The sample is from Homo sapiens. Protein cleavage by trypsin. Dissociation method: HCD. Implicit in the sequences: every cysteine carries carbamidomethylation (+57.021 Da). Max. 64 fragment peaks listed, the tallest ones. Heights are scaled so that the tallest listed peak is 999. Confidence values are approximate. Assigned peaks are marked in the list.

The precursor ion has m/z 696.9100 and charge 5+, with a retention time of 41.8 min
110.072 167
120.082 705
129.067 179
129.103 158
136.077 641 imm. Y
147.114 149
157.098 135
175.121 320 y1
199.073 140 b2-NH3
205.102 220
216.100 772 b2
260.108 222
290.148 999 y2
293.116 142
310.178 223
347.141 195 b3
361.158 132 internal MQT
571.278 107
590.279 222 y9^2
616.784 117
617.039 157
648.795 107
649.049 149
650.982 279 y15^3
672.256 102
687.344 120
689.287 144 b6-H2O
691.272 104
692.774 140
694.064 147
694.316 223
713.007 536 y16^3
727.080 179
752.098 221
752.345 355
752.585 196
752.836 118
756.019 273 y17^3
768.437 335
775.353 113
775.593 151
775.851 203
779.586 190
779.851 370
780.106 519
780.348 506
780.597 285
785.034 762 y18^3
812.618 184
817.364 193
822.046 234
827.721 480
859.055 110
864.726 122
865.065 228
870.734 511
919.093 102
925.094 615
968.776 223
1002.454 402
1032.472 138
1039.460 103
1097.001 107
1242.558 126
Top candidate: TNMQTMYEQ[Deamidated]SEWGWKDREKREEMTDDR, probability 0.50 / TNMQTMYEQSEWGWKDREKREEMTDDR with an M+1 precursor, probability 0.20 / TNMQ[Deamidated]TMYEQSEWGWKDREKREEMTDDR, probability 0.20
From protein: N-alpha-acetyltransferase 40 (NAA40, Q86UY6)
Protein positions: 79-105
Species: Homo sapiens
Measured neutral mass: 3479.514 Da